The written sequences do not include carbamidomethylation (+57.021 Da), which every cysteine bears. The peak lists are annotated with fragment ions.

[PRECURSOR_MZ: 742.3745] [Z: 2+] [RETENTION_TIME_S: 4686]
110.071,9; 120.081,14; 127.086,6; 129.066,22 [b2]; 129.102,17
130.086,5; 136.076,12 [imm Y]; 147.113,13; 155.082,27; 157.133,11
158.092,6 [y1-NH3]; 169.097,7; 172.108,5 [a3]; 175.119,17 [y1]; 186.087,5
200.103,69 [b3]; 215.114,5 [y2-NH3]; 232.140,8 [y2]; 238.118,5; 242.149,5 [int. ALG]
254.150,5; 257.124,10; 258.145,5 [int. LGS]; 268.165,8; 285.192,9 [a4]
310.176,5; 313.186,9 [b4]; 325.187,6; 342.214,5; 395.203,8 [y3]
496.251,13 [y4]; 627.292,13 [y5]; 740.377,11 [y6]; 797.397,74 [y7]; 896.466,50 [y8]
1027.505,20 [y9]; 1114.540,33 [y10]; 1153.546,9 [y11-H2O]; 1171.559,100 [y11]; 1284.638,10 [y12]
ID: GAALGSMVGLMTYGR
Confidence: 0.99
Lower-ranked matches: none close
Elemental formula: C63H106N18O19S2 | Theoretical neutral mass: 1482.7323 Da | Error: +1.4 ppm | Explained intensity: 76% | Bond coverage: 13 of 14 | Protein: Formimidoyltransferase-cyclodeaminase (FTCD, O95954) | Location: 367-381 | Organism: Homo sapiens | Neutral mass: 1482.734 Da

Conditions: Sample: Homo sapiens. Sample conditions: clinical group: histologically normal; time: adult; material: liver; extract: basic reversed-phase peptide fractionation; method: basic reversed-phase fractionation, LTQ Orbitrap Elite; fraction: 07. The spectra were recorded with HCD fragmentation.